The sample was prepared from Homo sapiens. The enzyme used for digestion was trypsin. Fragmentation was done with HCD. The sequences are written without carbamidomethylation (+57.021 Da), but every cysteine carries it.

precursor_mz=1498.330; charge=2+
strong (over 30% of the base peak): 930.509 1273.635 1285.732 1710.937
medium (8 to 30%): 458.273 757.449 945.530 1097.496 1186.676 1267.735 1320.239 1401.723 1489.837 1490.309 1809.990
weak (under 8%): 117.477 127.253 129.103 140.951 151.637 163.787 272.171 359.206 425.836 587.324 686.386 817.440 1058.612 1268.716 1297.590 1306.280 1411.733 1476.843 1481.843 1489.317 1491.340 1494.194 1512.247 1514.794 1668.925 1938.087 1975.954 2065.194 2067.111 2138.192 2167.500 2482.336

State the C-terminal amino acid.
Residue: arginine (R).

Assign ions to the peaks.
[(272.171, "y2 +PR"), (359.206, "y3 +S"), (458.273, "y4 +V"), (587.324, "y5 +E"), (686.386, "y6 +V"), (817.440, "y7 +M"), (930.509, "y8 +L"), (1273.635, "y11 +PMD"), (1401.723, "y12 +K"), (1514.794, "y13 +L"), (1710.937, "y15 +PV"), (1809.990, "y16 +V"), (1938.087, "y17 +Q"), (2138.192, "y19 +SL"), (1320.239, "y24++"), (757.449, "b7"), (945.530, "b9 +TS"), (1058.612, "b10 +L"), (1186.676, "b11 +Q"), (1285.732, "b12 +V"), (1481.843, "b14 +PV"), (1267.735, "b12-H2O"), (1268.716, "b12-NH3"), (1489.317, "precursor-H2O++"), (1489.837, "precursor-NH3++")]

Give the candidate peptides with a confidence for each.
LKDLSTVTSLQVPVLKPMDLMVEVSPR (high)

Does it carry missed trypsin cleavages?
The sequence shows 1: after K2.

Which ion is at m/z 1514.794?
m/z 1514.794 is y13: the last 13 residues (LKPMDLMVEVSPR), charge 1+.